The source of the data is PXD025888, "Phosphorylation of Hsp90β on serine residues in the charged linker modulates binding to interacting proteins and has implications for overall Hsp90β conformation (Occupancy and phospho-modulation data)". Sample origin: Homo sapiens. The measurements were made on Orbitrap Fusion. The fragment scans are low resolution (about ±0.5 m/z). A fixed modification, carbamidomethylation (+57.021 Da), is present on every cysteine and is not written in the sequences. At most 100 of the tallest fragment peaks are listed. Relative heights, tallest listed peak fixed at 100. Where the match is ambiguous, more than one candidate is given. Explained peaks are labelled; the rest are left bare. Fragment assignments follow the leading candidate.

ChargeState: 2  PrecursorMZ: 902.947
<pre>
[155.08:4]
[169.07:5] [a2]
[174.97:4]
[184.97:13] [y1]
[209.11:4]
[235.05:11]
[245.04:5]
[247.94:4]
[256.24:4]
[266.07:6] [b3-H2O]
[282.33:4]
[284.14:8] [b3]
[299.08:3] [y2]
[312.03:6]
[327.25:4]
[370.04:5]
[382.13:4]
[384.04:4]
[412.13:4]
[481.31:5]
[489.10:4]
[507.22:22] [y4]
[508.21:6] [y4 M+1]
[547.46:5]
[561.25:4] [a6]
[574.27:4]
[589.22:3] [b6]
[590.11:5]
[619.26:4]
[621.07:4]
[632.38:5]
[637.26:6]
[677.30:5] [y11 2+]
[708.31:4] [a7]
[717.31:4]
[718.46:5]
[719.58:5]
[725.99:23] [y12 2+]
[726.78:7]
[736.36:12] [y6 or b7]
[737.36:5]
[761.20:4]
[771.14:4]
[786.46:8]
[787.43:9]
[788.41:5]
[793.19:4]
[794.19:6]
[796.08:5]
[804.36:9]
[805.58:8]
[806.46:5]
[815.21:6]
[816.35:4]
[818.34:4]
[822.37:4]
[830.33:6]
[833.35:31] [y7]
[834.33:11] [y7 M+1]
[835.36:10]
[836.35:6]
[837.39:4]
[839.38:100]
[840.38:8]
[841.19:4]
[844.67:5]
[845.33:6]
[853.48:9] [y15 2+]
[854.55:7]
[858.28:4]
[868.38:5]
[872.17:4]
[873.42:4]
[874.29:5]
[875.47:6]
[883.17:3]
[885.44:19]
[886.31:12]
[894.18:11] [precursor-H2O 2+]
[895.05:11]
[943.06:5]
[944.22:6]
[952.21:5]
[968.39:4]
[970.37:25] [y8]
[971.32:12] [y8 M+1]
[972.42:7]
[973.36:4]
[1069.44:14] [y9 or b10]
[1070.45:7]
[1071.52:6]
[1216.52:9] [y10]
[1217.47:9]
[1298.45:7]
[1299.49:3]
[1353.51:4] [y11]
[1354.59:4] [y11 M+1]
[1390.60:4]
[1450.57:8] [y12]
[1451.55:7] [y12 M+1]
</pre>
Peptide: VPSAPHFVHPNDHANR[Label:13C(6)15N(4)]
Est. probability: 99%
Explained intensity: 33%
Cleavages seen: 10 of 15
Neutral mass: 1803.879 Da
Order taken from the database: P2-S3, F7-V8, P10-D12, H13-A14